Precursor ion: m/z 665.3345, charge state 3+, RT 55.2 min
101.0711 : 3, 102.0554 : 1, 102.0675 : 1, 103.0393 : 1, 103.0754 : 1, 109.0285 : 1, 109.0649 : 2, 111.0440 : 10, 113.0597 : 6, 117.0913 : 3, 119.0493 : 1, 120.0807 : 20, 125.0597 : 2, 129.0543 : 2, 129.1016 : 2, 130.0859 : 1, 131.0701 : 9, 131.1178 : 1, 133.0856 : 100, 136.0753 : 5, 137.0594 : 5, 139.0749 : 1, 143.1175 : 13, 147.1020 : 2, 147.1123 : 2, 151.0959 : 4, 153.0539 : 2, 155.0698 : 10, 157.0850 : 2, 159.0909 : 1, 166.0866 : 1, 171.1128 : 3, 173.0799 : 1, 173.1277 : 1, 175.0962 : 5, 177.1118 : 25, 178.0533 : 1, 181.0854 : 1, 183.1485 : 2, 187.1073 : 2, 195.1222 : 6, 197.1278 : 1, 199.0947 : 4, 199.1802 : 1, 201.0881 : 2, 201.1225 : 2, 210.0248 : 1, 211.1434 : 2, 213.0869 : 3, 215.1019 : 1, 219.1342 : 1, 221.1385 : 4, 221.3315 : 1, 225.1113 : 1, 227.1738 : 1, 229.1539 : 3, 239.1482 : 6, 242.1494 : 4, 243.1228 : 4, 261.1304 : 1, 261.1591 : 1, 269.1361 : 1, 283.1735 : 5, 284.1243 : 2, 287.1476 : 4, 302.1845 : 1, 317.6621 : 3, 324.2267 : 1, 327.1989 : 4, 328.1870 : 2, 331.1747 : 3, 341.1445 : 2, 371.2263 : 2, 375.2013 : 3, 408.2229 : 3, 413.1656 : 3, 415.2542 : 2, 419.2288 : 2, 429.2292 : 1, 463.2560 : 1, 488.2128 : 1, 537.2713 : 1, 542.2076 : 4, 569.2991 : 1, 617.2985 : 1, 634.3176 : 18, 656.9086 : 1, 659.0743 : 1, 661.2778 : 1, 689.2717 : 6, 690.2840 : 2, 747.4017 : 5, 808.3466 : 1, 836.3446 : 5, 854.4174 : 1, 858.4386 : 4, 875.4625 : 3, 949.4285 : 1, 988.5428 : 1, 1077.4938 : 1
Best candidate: GIPDAEEFFLQLPENFK [very high, 99%]
Modified residues: none; Elemental formula: C94H136N20O28; Calculated mass: 1992.9833 Da; Matched intensity: 21%; Bonds covered: 8 of 16; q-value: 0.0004; Precursor neutral mass: 1992.982 Da; Order taken from the database: G1-I2, P3-F9, N15-F16
Assigned peaks:
101.0711  Q immonium
102.0554  E immonium
120.0807  F immonium
129.1016  y1-H2O
130.0859  y1-NH3
143.1175  a2
147.1123  y1
171.1128  b2
269.1361  y4 2+
317.6621  y5 2+
408.2229  y3
429.2292  y7-H2O 2+
634.3176  y5
747.4017  y6
858.4386  y7-NH3
875.4625  y7
988.5428  y8

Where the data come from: The sample was obtained from Arabidopsis thaliana. Sample details: material: anthers; time: flower stage 12-15; genotype: QQS overexpression (35S:QQS-Flag); extract: anti-FLAG immunoprecipitation. Protease used: trypsin. Fragmentation was carried out by HCD, with LTQ as the instrument.